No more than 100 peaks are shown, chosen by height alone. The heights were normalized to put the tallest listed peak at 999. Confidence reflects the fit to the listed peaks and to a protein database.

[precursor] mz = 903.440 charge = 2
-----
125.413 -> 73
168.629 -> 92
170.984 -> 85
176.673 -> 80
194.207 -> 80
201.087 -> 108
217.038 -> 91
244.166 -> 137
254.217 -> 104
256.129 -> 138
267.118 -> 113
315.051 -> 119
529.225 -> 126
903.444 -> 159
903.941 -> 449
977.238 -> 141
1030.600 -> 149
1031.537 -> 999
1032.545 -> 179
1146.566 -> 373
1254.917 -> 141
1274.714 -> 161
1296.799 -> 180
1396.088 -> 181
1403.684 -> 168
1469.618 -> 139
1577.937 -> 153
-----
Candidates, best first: {"TTAEGSIDPYGNKPMPK": "90%"}
PTMs: none; Molecular formula: C78H124N20O27S; Monoisotopic mass: 1804.8665 Da; Backbone bonds with an ion: 4 of 16; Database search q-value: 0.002; Protein: Adenylyl-sulfate reductase subunit beta (THSYN_16395, A0A2K8U9W0); Organism: Candidatus Thiodictyon; Observed mass: 1804.865 Da; Residues the ladder does not order: T1-E4, G5-I7, P9-M15, P16-K17
Ions assigned: int(AE) (201.087), y2 (244.166), b3-H2O (256.129), b6-H2O (529.225), p++ (903.444), y9 (1031.537), y9 iso1 (1032.545), y10 (1146.566), y13 (1403.684)

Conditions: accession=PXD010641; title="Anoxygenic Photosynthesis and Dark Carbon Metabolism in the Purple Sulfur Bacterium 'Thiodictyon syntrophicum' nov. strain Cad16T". Species sampled: Candidatus Thiodictyon syntrophicum str. Cad16. Recorded for this sample: strain: Cad16T; genome: GCA_002813775.1; material: cells from in situ dialysis bag culture; medium: autotrophic Pfennig's medium II; setting: Lake Cadagno chemocline, in situ. Proteolytic enzyme: trypsin. The peptide ions were fragmented by HCD; the mass spectrometer was Q Exactive.